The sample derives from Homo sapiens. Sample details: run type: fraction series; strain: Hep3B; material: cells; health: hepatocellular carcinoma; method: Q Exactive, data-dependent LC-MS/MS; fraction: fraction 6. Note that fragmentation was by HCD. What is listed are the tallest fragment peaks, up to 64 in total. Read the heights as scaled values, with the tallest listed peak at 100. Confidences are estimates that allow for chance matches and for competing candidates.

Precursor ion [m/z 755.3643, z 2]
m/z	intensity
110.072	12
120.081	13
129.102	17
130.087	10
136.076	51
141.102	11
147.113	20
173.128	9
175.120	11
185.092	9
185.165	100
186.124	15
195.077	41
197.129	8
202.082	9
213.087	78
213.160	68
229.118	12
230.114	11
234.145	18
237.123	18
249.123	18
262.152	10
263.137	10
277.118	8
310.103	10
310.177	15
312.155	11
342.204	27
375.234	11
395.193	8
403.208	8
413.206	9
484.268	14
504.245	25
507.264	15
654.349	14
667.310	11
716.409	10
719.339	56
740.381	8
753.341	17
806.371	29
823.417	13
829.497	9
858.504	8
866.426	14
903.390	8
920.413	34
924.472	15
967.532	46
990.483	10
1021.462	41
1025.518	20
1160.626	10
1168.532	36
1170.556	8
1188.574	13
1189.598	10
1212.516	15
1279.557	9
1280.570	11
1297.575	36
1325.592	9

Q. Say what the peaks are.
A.
mz,ion
120.081,imm. F
129.102,y1-18
130.087,y1-17
147.113,y1
185.092,SP internal
185.165,a2
202.082,NS internal
213.087,PD internal
213.160,b2
229.118,VE internal
234.145,y2
249.123,FT internal
277.118,EF internal
342.204,b3
507.264,y4
719.339,y6
806.371,y7
903.390,y8-17
920.413,y8
1021.462,y9
1168.532,y10
1279.557,y11-18
1280.570,y11-18+i
1297.575,y11

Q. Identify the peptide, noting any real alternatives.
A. LVEFTNSPDC(cam)LSK (99%)

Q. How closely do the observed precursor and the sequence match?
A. The error is -2.7 ppm relative to the theoretical m/z of 755.3663.

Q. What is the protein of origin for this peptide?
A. Exportin-7 (XPO7, Q9UIA9), residues 34 to 46.